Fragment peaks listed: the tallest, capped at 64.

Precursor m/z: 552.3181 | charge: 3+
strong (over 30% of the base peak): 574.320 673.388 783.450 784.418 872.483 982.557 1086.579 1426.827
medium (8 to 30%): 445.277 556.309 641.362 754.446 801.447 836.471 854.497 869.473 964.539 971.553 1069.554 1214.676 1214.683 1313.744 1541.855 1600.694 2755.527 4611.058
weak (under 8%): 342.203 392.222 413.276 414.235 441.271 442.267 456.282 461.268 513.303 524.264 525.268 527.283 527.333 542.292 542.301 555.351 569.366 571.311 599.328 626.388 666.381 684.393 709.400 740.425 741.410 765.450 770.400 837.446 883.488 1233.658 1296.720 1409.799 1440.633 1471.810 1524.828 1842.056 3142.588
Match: LDIVKDVAQVEGIQK [99%]
Formula: C73H127N19O24
Cleavages seen: 11 of 14
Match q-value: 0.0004
From protein: Spore coat protein (sipL, Q181G7)
Organism: Clostridioides difficile
Measured neutral mass: 1653.932 Da
Fragment annotation:
342.203  b3
392.222  y7-H2O^2+
413.276  a4
414.235  internal KDVA
441.271  b4
442.267  internal VKDV
445.277  y4
456.282  internal DIVK
556.309  y5-H2O
569.366  b5
574.320  y5
599.328  y11-NH3^2+
666.381  b6-H2O
673.388  y6
684.393  b6
765.450  b7-H2O
784.418  y7-NH3
801.447  y7
854.497  b8
872.483  y8
964.539  b9-H2O
971.553  y9
982.557  b9
1069.554  y10-NH3
1086.579  y10
1214.676  y11
1296.720  y12-NH3
1313.744  y12
1409.799  y13-NH3
1426.827  y13
1524.828  y14-NH3
1541.855  y14

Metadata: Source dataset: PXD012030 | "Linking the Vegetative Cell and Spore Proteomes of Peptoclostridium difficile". organism=Clostridioides difficile 630. Conditions of this sample: strain: 630; method: 15N metabolic labelling; ZIC-HILIC fractionation; nanoLC FT-ICR MS/MS. Proteins were cut into peptides with trypsin.